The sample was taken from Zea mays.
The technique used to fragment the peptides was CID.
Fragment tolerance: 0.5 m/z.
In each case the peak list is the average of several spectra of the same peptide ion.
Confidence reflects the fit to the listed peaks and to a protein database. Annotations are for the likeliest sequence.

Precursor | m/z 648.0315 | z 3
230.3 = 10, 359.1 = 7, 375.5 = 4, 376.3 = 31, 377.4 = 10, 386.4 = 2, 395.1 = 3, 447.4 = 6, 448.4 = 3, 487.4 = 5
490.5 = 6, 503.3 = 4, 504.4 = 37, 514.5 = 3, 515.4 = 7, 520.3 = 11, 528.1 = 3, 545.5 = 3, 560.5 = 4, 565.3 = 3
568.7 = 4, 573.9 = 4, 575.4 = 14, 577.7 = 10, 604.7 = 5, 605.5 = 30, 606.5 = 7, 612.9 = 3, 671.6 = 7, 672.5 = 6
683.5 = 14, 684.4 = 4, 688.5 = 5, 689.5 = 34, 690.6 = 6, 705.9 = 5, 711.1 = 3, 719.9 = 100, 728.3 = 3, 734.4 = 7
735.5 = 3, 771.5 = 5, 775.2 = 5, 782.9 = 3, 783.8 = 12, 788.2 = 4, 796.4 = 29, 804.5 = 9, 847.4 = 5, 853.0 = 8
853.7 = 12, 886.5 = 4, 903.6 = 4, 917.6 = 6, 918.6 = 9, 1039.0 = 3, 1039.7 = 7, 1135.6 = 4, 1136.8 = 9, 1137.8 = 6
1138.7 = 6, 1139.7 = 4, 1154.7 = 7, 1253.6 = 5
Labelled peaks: [(376.3, "y1"), (504.4, "y2"), (575.4, "y3"), (689.5, "y4"), (903.6, "y6"), (545.5, "y7 2+"), (573.9, "y8 2+"), (515.4, "b3"), (683.5, "b5"), (796.4, "b6"), (853.7, "b7"), (1039.7, "b8"), (520.3, "b8 2+"), (1154.7, "b9"), (577.7, "b9 2+"), (719.9, "b12 2+"), (783.8, "b13 2+"), (771.5, "y5-NH3"), (1136.8, "b9-H2O"), (377.4, "y1 isotope"), (690.6, "y4 isotope"), (1137.8, "b9-H2O isotope")]
Peptide: (+229.16)-GLDPALGWDVNAQK(+229.16) 99%
Modifications: a TMT 6/10/11-plex tag on the N-terminus and a TMT 6/10/11-plex tag on K14 | Formula: C82[13C]8H142N20[15N]2O25 | Monoisotopic mass: 1941.0726 Da | Matched intensity: 62% | Bond coverage: 10 of 13 | Source protein: Cell number regulator 7 (CNR7, D9HP23) | Order taken from the database: G1-D3, P4-A5